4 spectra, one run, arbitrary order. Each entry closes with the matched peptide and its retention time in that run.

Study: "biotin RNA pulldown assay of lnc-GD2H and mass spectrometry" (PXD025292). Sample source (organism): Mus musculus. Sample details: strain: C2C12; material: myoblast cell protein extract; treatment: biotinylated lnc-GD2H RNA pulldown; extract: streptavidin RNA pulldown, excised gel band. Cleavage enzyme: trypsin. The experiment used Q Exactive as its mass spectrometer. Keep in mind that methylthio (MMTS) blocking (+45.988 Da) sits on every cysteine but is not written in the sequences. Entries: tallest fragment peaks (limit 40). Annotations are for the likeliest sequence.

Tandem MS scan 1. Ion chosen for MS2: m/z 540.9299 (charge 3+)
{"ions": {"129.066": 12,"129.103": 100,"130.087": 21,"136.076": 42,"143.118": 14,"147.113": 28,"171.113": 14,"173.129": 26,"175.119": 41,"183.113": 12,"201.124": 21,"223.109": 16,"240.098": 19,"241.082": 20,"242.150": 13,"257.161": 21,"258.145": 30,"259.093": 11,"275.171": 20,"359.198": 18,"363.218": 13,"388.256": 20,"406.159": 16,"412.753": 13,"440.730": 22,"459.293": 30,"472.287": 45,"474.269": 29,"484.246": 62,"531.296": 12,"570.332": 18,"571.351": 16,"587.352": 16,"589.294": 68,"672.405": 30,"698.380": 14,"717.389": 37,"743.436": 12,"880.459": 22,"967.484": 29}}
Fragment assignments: 147.113 is y1 +K, 275.171 is y2 +Q, 388.256 is y3 +L, 459.293 is y4 +A, 587.352 is y5 +Q, 406.159 is b3 +CKQ, 129.103 is y1-H2O, 130.087 is y1-NH3, 257.161 is y2-H2O, 258.145 is y2-NH3, 698.380 is y6-NH3
Candidates:
- CKQLEEEQQALQK | 99%
Probable second peptide in the scan: ISYKDALDR (2+), giving 175.119 is y1, 201.124 is b2, 474.269 is y4, 589.294 is y5, 717.389 is y6, 880.459 is y7, 967.484 is y8
Recorded at 30.7 min

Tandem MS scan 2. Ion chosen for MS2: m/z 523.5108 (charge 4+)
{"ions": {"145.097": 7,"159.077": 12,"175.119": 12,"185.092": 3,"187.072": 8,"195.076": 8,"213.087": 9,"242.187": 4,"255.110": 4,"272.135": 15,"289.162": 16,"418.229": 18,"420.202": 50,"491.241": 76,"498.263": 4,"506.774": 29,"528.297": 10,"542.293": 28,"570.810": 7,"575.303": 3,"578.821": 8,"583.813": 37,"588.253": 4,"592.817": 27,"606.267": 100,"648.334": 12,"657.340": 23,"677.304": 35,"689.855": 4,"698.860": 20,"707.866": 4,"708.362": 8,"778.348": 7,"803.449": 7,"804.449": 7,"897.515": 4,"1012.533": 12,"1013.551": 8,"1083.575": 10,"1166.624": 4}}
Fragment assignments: 175.119 is y1 +R, 289.162 is y2 +N, 420.202 is y3 +M, 491.241 is y4 +A, 606.267 is y5 +D, 677.304 is y6 +A, 778.348 is y7 +T, 242.187 is b2 +KL, 897.515 is b7, 1012.533 is b8 +D, 506.774 is b8++, 1083.575 is b9 +A, 542.293 is b9++, 592.817 is b10++ +T, 657.340 is b11++ +E, 707.866 is b12++ +T, 272.135 is y2-NH3, 588.253 is y5-H2O, 498.263 is b8-NH3++, 1166.624 is b10-H2O, 583.813 is b10-H2O++, 648.334 is b11-H2O++, 698.860 is b12-H2O++, 159.077 is DA-CO internal, 187.072 is DA internal
Candidates:
- KLQRELEDATETADAMNR | 99%
Recorded at 36.2 min

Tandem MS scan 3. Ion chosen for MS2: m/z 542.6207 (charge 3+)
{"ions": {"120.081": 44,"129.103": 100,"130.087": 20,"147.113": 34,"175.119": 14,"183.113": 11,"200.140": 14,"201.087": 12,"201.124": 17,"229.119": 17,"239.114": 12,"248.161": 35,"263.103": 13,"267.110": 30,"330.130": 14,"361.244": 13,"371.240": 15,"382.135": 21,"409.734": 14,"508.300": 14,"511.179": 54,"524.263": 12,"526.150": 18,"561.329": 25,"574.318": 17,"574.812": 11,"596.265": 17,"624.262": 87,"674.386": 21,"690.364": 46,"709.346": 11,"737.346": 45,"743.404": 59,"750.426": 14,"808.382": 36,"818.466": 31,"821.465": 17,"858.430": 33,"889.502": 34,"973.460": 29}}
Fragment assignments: 147.113 is y1 +K, 248.161 is y2 +T, 361.244 is y3 +L, 561.329 is y5 +AE, 690.364 is y6 +E, 818.466 is y7 +K, 409.734 is y7++, 889.502 is y8 +A, 267.110 is b2 +HE, 382.135 is b3 +D, 511.179 is b4 +E, 624.262 is b5 +L, 737.346 is b6 +L, 808.382 is b7 +A, 129.103 is y1-H2O, 130.087 is y1-NH3, 524.263 is b9-H2O++, 239.114 is a2, 596.265 is a5, 200.140 is AK internal, 201.087 is EA internal, 330.130 is EAE internal
Candidates:
- HEDELLAKEAELTK | 99%
Recorded at 35.1 min

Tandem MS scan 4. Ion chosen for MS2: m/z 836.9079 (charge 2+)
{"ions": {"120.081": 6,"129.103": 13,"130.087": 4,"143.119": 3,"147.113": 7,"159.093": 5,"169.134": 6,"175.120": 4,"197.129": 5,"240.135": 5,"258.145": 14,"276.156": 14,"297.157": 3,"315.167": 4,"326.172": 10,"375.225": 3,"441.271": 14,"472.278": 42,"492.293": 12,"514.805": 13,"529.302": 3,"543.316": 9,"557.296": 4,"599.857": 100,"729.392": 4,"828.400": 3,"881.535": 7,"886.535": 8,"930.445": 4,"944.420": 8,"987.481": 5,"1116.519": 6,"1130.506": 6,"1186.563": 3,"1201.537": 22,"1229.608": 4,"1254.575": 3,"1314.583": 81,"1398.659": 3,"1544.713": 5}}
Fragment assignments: 147.113 is y1 +K, 276.156 is y2 +E, 375.225 is y3 +V, 472.278 is y4 +P, 543.316 is y5 +A, 729.392 is y6 +W, 987.481 is y8 +EE, 1116.519 is y9 +E, 1229.608 is y10 +L, 1544.713 is y13 +GEE, 315.167 is b3 +KGE, 557.296 is b5 +EL, 944.420 is b8 +EEE, 1130.506 is b9 +W, 1201.537 is b10 +A, 129.103 is y1-H2O, 130.087 is y1-NH3, 258.145 is y2-H2O, 297.157 is b3-H2O, 529.302 is a5, 828.400 is precursor-NH3++, 326.172 is PVE internal, 159.093 is immonium W
Candidates:
- KGEELEEEWAPVEK | 99%
Recorded at 39.2 min